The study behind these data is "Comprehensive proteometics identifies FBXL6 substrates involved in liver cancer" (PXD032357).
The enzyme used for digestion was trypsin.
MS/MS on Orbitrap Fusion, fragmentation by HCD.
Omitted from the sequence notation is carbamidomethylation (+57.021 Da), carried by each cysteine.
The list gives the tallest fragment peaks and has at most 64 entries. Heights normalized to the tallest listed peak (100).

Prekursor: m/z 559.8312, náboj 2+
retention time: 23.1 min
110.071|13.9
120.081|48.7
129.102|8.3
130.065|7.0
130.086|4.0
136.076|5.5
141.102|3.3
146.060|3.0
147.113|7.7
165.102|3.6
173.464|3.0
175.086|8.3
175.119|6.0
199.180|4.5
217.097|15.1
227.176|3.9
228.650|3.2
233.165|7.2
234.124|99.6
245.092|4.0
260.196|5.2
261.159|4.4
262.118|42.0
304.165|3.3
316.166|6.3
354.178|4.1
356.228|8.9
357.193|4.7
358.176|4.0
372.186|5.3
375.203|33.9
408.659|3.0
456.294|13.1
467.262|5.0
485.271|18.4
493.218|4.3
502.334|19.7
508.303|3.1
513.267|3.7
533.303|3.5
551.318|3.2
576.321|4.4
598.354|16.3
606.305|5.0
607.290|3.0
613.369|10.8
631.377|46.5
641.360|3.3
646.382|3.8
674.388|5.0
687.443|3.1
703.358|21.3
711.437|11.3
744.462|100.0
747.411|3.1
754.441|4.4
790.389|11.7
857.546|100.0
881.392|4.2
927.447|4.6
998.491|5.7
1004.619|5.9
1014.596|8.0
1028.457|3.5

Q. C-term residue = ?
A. K (lysine).

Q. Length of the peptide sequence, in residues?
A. Residue count: 8.

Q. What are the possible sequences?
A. NFLLEK(+114.04)IK
Reliability: near certain, 99%

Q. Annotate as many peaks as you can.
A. y6 (857.546); y5 (744.462); a2 (234.124); F immonium (120.081); y4 (631.377); b2 (262.118); b3 (375.203); y3 (502.334); internal-LEK(+114.04) (485.271); internal-LLEK(+114.04) (598.354); y4-18 (613.369); internal-K(+114.04)I (356.228); y1-18 (129.102); y1 (147.113); internal-FL-28 (233.165); y7 (1004.619); internal-EK(+114.04) (372.186); y2 (260.196); internal-LEK(+114.04)-18 (467.262); b3-18 (357.193); internal-LL-28 (199.180); internal-FL (261.159); internal-EK(+114.04)-18 (354.178); b3-17 (358.176); b2-17 (245.092); y1-17 (130.086); internal-LL (227.176); prec-17^2 (551.318)

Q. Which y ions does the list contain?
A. y1, y2, y3, y4, y5, y6 and y7.

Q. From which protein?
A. Cytochrome P450 2C37 (Cyp2c37, P56654), residues 242 to 249 (shared; other genes: 1).

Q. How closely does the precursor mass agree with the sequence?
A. The calculated m/z equals 559.8320; accordingly, the error equals -1.5 ppm.

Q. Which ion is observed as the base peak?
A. The ion at m/z 857.546 is y6, corresponding to the last 6 residues (LLEKIK), charge 1+.